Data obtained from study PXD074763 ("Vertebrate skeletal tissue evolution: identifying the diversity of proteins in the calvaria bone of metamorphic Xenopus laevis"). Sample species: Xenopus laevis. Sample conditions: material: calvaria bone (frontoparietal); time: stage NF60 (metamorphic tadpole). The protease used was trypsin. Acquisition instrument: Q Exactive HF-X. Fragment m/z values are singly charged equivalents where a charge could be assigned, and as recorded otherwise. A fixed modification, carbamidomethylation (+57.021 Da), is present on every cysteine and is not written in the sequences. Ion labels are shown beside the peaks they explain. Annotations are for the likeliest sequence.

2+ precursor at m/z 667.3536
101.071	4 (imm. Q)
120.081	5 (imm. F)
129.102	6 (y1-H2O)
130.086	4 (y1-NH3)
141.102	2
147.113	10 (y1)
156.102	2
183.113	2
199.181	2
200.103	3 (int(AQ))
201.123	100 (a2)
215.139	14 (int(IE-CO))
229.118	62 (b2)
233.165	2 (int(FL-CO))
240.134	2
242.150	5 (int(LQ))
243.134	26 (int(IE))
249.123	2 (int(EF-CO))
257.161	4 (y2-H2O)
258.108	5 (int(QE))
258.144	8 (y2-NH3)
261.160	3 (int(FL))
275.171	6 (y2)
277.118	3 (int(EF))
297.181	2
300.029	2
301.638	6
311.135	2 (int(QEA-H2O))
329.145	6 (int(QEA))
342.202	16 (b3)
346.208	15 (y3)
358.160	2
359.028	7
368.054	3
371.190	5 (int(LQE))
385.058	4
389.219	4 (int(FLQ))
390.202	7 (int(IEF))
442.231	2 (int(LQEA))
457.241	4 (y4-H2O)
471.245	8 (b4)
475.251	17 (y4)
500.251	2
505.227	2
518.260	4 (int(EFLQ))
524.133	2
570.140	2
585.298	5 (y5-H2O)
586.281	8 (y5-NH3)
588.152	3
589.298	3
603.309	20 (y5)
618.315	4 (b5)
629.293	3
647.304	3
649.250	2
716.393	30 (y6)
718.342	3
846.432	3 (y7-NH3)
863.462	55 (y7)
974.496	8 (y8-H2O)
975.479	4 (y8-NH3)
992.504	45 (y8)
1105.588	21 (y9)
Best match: DIIEFLQEAQK, 99%
PTMs: none; Theoretical neutral mass: 1332.6925 Da; Precursor mass error: +0.1 ppm; Explained intensity: 91%; Backbone bonds with an ion: 9 of 10; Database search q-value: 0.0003; Measured neutral mass: 1332.693 Da; Order not shown by the fragments: D1-I2